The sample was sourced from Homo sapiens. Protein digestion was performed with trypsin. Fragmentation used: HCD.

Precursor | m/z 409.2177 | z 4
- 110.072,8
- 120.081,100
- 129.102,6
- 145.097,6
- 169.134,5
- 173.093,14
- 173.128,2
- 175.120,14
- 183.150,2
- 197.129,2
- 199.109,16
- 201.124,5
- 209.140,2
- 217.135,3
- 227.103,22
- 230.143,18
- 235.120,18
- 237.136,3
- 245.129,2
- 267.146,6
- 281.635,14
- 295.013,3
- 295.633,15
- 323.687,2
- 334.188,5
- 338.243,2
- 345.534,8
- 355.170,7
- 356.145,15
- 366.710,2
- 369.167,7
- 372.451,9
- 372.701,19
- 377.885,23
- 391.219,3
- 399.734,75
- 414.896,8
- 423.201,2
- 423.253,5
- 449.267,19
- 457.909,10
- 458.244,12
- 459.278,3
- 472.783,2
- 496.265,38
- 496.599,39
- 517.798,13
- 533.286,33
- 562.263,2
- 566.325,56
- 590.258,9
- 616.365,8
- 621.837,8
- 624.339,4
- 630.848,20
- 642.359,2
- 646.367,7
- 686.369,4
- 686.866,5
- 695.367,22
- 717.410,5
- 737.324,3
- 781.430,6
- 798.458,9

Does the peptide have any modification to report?
The answer is no.

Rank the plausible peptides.
FPEEPHVPLEQRR
Estimated probability: 99%
Other possibilities: -

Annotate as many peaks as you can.
175.120 -> y1 | 459.278 -> y3 | 230.143 -> y3^2 | 798.458 -> y6 | 399.734 -> y6^2 | 449.267 -> y7^2 | 517.798 -> y8^2 | 345.534 -> y8^3 | 566.325 -> y9^2 | 377.885 -> y9^3 | 630.848 -> y10^2 | 695.367 -> y11^2 | 496.265 -> y12^3 | 372.451 -> y12^4 | 245.129 -> b2 | 737.324 -> b6 | 369.167 -> b6^2 | 781.430 -> y6-NH3 | 391.219 -> y6-NH3^2 | 621.837 -> y10-H2O^2 | 217.135 -> a2 | 169.134 -> int. VP-CO | 197.129 -> int. VP | 199.109 -> int. PE-CO | 209.140 -> int. HV-CO | 227.103 -> int. PE | 235.120 -> int. PH | 237.136 -> int. HV | 334.188 -> int. PHV | 356.145 -> int. PEE | 590.258 -> int. PEEPH | 110.072 -> imm H | 120.081 -> imm F | 496.599 -> y12^3 iso1